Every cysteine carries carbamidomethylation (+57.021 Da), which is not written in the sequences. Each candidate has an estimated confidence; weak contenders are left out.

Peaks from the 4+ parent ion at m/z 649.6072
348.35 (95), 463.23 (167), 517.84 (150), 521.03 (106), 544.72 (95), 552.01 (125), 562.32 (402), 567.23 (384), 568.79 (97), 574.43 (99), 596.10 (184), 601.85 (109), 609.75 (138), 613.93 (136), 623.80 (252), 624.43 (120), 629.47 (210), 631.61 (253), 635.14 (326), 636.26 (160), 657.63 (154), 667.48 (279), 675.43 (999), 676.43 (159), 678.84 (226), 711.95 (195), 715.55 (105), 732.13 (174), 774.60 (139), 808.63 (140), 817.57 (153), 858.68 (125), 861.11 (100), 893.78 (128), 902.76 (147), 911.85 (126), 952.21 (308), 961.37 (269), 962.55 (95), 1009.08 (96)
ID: K[+8.0142]QLVDEIAEVLSNSVSTVIVDYR[+10.0083], probability 0.99
Mods: a heavy SILAC label on K1 and a heavy SILAC label on R23 | Precursor error: +2.9 ppm | Share of listed intensity explained: 60% | Protein: Large ribosomal subunit protein uL10 (rplJ, A6QEJ1) | Location: 9-31 | Measured neutral mass: 2594.400 Da | Order not shown by the fragments: K1-E9, N13-S16, Y22-R23
Identified fragments: y2 = 348.35; y3 = 463.23; y4 = 562.32; y5 = 675.43; y6 = 774.60; y13^2 = 732.13; b9^2 = 517.84; b10^2 = 567.23; b11^2 = 623.80; b12^2 = 667.48; b16^2 = 861.11; b17^2 = 911.85; b18^2 = 961.37; b5-18 = 574.43; b13-18^2 = 715.55; b15-18^2 = 808.63; b17-18^2 = 902.76; b18-18^2 = 952.21; b15^2 or b7-17 = 817.57; y5 M+1 = 676.43

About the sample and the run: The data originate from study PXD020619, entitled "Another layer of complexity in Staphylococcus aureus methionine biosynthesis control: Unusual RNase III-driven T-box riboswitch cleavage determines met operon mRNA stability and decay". Source species: Staphylococcus aureus subsp. aureus str. Newman. The protease used was trypsin. MS/MS fragmentation: CID. Expect fragment mass errors of up to 0.5 m/z.